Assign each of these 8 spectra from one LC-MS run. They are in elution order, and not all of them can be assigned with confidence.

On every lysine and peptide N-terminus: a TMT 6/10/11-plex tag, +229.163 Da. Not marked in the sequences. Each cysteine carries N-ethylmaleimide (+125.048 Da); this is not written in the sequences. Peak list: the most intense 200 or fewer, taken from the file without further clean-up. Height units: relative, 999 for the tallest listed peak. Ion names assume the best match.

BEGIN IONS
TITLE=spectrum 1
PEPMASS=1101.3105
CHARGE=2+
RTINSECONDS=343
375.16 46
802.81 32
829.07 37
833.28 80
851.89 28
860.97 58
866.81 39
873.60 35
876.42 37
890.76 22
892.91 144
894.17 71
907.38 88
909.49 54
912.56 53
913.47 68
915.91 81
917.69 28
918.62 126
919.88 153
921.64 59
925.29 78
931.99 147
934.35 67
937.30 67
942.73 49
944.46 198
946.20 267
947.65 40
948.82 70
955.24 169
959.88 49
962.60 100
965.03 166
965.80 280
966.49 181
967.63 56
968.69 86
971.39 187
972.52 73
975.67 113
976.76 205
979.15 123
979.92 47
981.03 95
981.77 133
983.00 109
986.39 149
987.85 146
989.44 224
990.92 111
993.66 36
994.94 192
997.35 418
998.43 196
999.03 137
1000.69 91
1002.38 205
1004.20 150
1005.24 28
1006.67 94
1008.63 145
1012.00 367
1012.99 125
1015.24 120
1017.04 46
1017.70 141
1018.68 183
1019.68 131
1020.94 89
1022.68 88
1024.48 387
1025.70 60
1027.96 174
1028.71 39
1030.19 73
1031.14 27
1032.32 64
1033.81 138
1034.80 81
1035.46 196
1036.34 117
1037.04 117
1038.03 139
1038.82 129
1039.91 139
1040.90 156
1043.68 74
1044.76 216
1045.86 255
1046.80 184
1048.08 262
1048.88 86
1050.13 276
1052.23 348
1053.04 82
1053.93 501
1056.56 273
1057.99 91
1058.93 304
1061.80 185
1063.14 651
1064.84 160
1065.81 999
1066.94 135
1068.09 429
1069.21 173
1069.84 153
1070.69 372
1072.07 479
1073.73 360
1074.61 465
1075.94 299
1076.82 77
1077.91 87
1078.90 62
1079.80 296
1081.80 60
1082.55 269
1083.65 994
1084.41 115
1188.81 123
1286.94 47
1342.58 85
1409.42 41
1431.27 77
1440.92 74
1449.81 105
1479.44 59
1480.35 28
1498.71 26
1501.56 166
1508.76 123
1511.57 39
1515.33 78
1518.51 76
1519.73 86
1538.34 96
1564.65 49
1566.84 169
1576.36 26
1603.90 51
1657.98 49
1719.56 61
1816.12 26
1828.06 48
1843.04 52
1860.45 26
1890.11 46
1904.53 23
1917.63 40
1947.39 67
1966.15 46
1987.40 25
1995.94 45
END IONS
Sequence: unassigned

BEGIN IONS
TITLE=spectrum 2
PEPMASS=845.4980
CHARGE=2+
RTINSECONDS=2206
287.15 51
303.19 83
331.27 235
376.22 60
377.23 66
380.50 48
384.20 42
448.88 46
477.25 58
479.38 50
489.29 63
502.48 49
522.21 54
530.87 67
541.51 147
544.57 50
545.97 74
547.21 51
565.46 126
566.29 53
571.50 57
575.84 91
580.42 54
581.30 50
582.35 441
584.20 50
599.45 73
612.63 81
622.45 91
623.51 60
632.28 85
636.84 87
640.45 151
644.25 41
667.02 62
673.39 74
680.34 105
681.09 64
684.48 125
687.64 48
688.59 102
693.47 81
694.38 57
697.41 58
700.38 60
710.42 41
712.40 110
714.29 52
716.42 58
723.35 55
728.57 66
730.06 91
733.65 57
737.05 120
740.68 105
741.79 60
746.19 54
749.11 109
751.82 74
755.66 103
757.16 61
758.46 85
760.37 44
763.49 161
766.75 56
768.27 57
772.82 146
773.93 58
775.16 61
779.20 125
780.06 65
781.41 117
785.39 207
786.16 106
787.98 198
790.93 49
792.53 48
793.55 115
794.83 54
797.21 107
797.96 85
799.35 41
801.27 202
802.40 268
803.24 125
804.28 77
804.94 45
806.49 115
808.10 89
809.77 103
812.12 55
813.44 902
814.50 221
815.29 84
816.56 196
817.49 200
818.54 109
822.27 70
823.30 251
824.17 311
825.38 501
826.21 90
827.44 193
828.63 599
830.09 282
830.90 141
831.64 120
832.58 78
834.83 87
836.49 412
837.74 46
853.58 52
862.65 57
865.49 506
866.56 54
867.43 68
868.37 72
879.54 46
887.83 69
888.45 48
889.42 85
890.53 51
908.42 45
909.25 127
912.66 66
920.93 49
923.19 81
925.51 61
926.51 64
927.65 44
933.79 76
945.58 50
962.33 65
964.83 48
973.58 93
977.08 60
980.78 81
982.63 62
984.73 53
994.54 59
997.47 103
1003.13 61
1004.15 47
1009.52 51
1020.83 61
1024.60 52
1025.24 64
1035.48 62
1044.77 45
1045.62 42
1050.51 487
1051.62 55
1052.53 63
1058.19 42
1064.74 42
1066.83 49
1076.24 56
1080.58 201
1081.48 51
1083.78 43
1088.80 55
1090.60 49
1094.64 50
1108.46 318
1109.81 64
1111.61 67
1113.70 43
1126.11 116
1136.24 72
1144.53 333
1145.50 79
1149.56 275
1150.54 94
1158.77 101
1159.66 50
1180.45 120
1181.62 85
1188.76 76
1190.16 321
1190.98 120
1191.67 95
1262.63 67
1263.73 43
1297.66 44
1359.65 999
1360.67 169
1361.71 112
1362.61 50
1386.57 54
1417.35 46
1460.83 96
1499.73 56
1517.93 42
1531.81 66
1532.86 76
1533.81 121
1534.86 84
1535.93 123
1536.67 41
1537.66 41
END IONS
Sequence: unidentified

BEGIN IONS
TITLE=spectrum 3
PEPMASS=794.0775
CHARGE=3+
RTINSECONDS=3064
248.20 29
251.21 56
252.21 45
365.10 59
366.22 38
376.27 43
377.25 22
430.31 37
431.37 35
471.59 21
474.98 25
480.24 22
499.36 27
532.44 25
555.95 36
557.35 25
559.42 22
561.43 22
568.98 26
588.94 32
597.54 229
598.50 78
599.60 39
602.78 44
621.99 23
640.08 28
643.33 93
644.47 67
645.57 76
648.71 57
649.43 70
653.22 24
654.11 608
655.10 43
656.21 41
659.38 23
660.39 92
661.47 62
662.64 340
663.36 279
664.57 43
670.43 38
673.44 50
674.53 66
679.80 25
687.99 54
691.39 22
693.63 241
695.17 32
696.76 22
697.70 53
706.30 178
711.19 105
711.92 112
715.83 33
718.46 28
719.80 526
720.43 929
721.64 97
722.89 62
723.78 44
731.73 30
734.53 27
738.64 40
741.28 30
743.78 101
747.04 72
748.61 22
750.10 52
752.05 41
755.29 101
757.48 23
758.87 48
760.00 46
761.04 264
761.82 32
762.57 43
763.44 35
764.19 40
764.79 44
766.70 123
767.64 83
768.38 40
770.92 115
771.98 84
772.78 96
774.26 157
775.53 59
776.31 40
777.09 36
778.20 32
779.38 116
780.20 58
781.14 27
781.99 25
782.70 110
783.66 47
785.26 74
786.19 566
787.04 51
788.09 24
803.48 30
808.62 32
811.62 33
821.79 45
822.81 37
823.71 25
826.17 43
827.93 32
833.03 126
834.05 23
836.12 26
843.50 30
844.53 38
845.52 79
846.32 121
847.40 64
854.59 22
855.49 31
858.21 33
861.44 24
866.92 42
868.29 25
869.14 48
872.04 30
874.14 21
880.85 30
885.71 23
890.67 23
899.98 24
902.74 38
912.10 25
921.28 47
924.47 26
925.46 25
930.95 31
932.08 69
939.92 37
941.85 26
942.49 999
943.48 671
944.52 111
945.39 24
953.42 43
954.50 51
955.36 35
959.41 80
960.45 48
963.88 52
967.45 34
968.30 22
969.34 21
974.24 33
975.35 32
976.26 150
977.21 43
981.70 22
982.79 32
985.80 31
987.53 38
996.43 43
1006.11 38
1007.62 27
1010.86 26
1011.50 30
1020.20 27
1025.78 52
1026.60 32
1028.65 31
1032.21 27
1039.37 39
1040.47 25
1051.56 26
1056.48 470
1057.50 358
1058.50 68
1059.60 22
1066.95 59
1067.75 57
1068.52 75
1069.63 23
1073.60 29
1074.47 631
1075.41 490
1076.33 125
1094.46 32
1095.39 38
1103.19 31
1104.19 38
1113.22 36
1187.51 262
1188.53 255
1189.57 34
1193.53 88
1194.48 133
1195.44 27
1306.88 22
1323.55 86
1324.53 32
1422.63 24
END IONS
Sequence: unknown

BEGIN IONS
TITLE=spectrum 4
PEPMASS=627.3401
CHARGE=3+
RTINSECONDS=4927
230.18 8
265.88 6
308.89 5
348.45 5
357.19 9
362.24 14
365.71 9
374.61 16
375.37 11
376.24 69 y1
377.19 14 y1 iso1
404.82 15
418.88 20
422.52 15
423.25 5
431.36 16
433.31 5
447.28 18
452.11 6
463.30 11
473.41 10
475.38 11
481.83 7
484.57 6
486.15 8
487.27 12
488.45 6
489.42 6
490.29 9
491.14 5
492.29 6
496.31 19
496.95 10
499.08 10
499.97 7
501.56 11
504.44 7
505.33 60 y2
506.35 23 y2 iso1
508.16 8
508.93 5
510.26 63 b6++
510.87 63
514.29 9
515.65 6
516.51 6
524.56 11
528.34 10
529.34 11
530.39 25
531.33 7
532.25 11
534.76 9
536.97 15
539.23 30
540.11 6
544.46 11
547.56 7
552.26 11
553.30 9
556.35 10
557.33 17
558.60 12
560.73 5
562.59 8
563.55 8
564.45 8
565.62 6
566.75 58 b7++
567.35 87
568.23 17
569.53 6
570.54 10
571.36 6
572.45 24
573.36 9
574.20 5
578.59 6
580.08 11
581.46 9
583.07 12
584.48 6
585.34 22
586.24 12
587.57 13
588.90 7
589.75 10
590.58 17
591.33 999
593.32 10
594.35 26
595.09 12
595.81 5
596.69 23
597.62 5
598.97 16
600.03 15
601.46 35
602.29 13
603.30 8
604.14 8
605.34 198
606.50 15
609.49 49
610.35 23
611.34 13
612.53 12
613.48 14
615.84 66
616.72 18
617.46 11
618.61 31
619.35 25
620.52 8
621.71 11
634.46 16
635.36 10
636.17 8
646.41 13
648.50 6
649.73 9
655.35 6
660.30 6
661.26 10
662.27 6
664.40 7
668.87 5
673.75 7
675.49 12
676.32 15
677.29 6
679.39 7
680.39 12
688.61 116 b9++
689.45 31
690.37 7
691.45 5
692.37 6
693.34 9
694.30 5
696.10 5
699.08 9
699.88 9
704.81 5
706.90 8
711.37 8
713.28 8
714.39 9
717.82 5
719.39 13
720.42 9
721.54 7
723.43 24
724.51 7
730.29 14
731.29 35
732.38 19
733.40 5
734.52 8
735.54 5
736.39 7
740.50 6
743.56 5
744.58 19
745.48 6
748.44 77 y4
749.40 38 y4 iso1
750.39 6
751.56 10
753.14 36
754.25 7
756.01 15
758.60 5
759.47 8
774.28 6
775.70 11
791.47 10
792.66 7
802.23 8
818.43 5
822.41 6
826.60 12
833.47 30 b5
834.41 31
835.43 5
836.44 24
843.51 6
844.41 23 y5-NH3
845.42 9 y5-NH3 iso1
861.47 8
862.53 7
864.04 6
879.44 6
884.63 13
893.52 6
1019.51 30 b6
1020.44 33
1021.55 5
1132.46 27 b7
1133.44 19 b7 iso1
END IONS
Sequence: QDVFNWLNEEK
Confidence: 0.90
Calculated monoisotopic mass: 1878.9882 Da | Bonds covered: 5 of 10 | Source protein: Serine/threonine-protein phosphatase 6 regulatory subunit 1 (Ppp6r1, Q7TSI3)

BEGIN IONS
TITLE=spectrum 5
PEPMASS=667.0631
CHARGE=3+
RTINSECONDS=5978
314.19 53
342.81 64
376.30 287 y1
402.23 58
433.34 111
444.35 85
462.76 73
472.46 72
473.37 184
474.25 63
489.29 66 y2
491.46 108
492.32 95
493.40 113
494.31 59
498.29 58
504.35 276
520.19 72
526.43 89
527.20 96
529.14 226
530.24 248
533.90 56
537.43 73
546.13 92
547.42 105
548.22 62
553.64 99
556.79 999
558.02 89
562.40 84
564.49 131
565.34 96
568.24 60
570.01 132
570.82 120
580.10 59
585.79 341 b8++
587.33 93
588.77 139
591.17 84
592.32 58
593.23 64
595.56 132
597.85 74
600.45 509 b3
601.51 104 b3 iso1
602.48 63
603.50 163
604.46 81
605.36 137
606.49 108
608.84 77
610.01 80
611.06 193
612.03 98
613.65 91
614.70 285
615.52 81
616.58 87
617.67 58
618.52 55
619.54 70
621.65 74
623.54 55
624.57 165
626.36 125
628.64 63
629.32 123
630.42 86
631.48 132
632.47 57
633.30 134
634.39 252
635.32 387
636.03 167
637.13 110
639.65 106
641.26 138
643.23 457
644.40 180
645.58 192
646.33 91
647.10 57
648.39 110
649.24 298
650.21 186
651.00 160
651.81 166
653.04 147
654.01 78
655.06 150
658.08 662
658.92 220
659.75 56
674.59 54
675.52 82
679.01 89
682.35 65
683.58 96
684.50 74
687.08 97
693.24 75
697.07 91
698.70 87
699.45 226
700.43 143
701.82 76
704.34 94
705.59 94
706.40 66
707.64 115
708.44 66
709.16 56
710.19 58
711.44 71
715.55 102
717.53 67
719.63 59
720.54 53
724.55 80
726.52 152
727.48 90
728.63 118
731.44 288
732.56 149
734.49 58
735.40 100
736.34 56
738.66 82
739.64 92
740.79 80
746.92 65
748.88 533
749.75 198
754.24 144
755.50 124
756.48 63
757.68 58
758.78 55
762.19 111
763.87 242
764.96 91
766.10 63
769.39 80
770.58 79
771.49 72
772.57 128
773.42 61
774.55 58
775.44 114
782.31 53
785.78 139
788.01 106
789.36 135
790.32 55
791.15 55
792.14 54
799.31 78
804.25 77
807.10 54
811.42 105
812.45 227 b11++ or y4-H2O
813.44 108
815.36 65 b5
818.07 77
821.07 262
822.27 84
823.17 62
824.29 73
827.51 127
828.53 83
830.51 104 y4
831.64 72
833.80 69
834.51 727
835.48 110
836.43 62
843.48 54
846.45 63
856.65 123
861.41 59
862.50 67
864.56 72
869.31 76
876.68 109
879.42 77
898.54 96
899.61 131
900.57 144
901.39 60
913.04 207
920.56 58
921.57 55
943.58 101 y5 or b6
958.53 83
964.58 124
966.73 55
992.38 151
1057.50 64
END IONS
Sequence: IQEQSQLICILK
Confidence: 0.25

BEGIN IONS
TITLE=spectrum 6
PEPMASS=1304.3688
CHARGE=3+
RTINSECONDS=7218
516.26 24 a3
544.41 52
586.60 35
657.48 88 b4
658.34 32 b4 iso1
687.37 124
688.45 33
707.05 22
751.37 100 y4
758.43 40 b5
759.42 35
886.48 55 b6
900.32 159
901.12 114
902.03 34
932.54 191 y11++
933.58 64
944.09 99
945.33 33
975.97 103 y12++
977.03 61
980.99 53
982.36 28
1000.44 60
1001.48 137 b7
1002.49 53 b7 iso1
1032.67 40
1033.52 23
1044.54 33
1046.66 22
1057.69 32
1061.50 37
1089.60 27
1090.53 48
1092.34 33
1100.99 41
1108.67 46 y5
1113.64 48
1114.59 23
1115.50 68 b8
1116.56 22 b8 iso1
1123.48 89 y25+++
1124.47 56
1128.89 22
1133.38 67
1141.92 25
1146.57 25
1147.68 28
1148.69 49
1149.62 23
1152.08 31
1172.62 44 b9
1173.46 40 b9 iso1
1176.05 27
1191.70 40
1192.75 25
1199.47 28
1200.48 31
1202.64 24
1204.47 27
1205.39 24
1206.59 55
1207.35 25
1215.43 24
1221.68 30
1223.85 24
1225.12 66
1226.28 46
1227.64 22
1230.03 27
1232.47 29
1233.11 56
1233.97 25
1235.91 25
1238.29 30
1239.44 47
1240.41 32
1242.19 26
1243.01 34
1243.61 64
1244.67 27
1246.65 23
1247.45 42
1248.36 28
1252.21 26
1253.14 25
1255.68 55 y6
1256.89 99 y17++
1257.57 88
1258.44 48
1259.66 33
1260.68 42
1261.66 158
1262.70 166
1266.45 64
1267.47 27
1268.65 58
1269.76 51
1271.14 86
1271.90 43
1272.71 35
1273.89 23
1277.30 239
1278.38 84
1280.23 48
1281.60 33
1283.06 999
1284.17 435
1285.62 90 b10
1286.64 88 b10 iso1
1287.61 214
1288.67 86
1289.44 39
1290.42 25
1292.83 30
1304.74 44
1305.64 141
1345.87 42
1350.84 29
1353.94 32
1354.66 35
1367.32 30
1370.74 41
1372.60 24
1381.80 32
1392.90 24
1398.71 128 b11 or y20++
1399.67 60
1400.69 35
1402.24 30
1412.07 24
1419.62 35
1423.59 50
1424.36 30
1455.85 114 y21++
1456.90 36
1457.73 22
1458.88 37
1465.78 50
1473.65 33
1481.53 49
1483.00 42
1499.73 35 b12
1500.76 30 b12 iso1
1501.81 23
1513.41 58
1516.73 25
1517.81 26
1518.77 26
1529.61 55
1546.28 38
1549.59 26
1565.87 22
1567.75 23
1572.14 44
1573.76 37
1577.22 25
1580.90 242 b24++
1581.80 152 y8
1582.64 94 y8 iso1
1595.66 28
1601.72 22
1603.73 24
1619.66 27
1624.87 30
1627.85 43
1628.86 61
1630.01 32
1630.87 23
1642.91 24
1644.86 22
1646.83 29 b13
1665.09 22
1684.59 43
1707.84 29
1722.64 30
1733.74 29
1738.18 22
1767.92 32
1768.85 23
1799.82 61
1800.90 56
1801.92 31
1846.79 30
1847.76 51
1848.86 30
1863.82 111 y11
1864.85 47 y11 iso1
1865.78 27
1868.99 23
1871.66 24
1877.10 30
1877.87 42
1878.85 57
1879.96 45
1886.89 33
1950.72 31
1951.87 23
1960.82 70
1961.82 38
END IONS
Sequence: SNLLTQDNGILTFSNLSPGQYYFKPM[+15.9949]MK
Confidence: 0.50
Other contenders: SNLLTQDNGILTFSNLSPGQYYFKPMM[+15.9949]K (confidence 0.50)
Too few site-determining ions to place the modification firmly.
Source protein: BOS complex subunit NOMO1 (Nomo1, Q6GQT9)

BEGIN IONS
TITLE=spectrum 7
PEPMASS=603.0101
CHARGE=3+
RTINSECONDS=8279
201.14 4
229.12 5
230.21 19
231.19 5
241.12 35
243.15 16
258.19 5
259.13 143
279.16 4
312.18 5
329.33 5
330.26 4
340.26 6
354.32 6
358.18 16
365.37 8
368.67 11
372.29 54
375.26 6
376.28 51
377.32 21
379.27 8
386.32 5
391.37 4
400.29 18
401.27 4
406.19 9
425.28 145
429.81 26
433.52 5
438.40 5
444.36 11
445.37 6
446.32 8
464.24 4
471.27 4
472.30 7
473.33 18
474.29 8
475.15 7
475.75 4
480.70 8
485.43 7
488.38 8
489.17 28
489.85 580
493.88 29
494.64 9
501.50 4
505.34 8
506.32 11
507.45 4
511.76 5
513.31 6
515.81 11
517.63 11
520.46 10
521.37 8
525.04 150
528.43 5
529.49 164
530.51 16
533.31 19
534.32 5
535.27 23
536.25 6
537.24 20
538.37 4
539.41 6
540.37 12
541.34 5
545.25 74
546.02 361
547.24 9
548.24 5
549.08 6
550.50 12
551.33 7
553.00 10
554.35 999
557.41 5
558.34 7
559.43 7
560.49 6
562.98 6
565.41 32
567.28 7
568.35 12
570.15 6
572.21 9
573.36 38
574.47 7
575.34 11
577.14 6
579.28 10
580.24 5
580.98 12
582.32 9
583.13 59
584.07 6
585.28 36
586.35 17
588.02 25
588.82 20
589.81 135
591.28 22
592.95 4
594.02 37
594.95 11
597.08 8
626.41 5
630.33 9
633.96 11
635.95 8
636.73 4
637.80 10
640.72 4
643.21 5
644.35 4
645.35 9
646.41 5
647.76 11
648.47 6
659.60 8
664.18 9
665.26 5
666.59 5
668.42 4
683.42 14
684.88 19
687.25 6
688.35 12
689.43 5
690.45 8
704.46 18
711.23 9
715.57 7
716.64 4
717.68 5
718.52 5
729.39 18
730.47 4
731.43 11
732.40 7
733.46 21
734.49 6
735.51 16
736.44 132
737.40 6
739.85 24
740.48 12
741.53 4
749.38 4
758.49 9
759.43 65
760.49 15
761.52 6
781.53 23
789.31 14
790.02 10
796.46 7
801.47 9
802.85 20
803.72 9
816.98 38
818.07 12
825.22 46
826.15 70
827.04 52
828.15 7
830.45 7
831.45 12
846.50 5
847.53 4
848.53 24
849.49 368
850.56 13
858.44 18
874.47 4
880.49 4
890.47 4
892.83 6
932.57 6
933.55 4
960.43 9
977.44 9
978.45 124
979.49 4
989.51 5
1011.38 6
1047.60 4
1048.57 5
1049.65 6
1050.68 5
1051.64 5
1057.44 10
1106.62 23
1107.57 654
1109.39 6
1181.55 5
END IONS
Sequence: not identified

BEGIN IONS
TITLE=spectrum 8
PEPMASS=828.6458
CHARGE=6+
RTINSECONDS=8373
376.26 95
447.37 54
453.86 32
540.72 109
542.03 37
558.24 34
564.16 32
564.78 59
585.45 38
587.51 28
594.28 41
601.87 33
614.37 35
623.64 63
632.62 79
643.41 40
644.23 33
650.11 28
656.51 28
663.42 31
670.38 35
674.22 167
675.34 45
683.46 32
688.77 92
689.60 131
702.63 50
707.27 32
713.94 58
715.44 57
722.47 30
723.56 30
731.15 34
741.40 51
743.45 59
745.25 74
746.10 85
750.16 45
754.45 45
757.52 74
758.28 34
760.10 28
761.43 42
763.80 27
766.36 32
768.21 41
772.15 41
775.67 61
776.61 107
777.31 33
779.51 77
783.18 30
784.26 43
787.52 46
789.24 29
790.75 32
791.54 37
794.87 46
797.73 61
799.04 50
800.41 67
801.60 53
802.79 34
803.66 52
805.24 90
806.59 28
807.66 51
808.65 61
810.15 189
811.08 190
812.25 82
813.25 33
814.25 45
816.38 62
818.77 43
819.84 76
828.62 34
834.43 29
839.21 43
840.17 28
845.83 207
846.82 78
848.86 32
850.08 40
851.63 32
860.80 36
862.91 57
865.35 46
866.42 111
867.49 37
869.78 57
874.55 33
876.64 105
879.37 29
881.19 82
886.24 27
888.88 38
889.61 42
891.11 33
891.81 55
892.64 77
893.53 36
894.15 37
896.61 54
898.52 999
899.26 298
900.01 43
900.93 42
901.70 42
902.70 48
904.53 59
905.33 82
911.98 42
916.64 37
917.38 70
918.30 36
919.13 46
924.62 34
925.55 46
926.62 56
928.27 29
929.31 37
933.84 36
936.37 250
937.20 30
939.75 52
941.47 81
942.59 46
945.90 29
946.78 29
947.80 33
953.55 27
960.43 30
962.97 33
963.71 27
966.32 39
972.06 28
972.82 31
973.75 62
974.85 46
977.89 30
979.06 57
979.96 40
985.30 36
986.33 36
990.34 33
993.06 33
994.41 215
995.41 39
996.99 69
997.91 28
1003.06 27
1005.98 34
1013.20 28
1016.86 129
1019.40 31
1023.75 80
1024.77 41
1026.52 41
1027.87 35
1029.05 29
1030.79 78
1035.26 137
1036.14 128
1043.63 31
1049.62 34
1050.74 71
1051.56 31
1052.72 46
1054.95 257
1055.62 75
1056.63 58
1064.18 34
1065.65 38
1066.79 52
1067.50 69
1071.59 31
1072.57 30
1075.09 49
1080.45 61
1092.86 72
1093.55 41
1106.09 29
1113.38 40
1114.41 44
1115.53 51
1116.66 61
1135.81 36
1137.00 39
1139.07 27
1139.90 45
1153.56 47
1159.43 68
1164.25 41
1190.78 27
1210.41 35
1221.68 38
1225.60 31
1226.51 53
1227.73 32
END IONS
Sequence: unknown

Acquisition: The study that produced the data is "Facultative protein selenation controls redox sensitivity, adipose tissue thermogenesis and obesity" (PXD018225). The analysed material came from Mus musculus. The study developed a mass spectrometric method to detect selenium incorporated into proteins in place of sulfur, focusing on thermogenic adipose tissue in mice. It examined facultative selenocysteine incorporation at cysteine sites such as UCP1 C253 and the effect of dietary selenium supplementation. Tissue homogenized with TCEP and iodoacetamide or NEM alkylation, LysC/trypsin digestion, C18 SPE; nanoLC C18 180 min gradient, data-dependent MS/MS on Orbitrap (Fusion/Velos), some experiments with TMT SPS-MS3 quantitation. enzyme=trypsin. Instrument = LTQ Orbitrap Velos; fragmentation = CID. Fragment masses are of low resolution, good to about 0.5 m/z.